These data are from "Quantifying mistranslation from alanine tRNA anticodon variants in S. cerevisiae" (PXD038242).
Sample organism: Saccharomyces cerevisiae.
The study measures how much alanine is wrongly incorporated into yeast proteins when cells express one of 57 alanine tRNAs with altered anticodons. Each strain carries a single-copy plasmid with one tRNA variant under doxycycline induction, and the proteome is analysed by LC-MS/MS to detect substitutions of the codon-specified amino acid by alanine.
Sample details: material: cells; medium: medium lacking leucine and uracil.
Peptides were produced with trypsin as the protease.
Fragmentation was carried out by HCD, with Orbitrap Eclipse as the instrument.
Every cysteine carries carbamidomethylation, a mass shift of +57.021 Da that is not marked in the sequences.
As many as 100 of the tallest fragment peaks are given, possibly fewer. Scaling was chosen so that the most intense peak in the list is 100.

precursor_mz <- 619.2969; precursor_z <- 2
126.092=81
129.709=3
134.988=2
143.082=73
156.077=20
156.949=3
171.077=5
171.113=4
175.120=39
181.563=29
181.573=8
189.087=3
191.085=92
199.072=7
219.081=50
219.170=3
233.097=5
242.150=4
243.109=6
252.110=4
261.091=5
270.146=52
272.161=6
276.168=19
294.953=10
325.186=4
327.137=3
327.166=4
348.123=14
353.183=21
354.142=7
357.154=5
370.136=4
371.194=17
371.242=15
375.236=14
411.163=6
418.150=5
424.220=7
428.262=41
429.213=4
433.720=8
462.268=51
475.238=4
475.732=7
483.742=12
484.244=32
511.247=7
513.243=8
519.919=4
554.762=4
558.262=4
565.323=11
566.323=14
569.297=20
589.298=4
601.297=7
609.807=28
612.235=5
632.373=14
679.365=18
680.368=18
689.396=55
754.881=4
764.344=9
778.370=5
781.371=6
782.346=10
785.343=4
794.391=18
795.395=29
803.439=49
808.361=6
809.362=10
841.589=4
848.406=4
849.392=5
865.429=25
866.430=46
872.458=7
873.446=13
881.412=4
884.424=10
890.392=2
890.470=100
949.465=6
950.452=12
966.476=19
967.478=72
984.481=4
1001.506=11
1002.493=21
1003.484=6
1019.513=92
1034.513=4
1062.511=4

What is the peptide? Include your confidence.
#1 SMESNGK(ac)SVTR: firm, 99%

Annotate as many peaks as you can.
y1 +R 175.120
y2 +T 276.168
y3 +V 375.236
y4 +S 462.268
y5 +K(ac) 632.373
y6 +G 689.396
y7 +N 803.439
y8 +S 890.470
y9 +E 1019.513
b2 +SM 219.081
b3 +E 348.123
y8-H2O 872.458
y8-NH3 873.446
y9-H2O 1001.506
y9-NH3 1002.493
a2 191.085
internal SNGK(ac) 429.213
imm(K(ac)-NH3) 126.092

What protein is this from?
Glucose-6-phosphate isomerase (PGI1, P12709), residues 365 to 375.

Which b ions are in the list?
b2 and b3.

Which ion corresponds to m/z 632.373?
That peak, m/z 632.373, is y5: the last 5 residues (KSVTR), charge 1+.

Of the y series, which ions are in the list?
y1, y2, y3, y4, y5, y6, y7, y8 and y9.